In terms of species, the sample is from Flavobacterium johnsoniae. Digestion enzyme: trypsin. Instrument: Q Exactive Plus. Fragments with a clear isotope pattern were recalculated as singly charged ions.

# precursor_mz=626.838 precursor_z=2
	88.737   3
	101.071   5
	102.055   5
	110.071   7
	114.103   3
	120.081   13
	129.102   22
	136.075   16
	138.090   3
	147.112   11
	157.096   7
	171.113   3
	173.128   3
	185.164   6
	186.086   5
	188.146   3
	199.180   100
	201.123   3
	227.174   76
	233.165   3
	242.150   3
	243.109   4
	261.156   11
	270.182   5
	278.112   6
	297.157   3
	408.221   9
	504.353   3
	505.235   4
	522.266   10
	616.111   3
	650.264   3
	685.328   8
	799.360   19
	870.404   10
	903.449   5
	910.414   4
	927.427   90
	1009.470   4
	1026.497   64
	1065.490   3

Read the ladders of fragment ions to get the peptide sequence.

The precursor appears at m/z 626.838 with charge 2+; its neutral mass is 1251.661 Da.

From the C-terminus, the y series, with water plus one proton (19.018) as its origin:
y1 147.112: +128.094 = K
y2 261.156: +114.044 = N
y3 408.221: +147.065 = F
y4 522.266: +114.045 = N
y5 685.328: +163.062 = Y
y7 870.404: +185.076 = a mass that would fit A + N, or G + Q
y8 927.427: +57.023 = G
y9 1026.497: +99.070 = V
Difference between MH+ and the last y ion: 226.17 = possibly L/I + L/I

Partial sequence: <226.17>VG<185.076>YNFNK.

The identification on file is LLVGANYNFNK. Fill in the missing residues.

226.17 Da is LL, whose residues add up to 226.168.
185.076 Da is AN, whose residues add up to 185.080.
Whole peptide: calculated 1251.661 Da, measured 1251.661.

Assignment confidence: 99%
Labelled peaks: 120.081: Imm-F; 129.102: y1-18; 136.075: Imm-Y; 147.112: y1; 157.096: internal VG; 186.086: internal AN; 199.180: a2; 227.174: b2; 243.109: internal GAN; 261.156: y2; 270.182: internal LVG; 278.112: internal NY; 408.221: y3; 505.235: y4-17; 522.266: y4; 685.328: y5; 870.404: y7; 927.427: y8; 1009.470: y9-17; 1026.497: y9